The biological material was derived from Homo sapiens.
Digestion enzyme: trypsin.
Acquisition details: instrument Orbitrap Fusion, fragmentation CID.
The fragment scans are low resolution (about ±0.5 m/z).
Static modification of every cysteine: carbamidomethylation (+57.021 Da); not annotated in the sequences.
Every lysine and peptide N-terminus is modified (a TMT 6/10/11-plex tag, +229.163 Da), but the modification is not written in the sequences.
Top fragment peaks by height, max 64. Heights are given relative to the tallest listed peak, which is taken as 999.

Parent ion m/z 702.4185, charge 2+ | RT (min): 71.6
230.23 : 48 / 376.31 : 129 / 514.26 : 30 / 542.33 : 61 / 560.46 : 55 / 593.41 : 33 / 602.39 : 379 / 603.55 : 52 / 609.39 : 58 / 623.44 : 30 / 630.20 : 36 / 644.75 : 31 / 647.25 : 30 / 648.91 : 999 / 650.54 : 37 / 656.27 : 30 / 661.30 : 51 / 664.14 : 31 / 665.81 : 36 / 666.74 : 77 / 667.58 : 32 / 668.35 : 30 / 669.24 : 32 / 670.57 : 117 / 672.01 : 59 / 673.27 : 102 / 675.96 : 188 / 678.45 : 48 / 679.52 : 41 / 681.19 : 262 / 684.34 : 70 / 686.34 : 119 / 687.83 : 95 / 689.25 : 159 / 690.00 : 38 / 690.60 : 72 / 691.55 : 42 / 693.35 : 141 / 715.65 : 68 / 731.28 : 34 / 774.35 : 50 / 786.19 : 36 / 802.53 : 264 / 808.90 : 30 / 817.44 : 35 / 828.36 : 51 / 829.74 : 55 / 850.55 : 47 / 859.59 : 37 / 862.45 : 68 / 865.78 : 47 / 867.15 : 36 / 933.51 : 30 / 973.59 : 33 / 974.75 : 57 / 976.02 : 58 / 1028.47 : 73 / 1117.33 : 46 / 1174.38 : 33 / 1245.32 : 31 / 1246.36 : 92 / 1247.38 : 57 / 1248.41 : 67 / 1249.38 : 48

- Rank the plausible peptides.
  GPSAFIPEK (0.99)

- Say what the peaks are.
  m/z 602.39: y3+
m/z 802.53: b6+
m/z 689.25: b5+
m/z 693.35: precursor-H2O++
m/z 376.31: y1+
m/z 1028.47: b8+
m/z 862.45: y5+
m/z 542.33: b4+
m/z 603.55: y3+ isotope
m/z 933.51: y6+